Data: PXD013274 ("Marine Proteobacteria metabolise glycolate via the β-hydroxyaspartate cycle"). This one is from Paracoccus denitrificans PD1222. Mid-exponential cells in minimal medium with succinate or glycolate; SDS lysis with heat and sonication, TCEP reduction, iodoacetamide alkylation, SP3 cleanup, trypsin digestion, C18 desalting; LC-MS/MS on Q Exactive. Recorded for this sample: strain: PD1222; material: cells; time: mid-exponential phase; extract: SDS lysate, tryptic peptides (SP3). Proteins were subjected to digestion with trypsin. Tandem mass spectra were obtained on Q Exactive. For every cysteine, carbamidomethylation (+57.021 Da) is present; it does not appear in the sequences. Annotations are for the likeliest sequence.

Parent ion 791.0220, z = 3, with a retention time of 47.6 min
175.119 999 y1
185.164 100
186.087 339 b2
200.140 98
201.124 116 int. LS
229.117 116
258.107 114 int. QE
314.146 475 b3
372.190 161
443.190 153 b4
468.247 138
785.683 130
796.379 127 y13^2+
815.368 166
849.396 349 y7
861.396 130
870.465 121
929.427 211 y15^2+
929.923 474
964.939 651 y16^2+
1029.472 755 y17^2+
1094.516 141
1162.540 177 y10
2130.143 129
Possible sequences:
#1 NAQEAHECIRPTDMMLSPDR | 90%
PTMs: only the fixed ones
Theoretical neutral mass: 2370.0515 Da
Error: -3.1 ppm
Protein: DNA topoisomerase 1 (topA, A1AZS7)
Protein positions: 336-355
Measured neutral mass: 2370.044 Da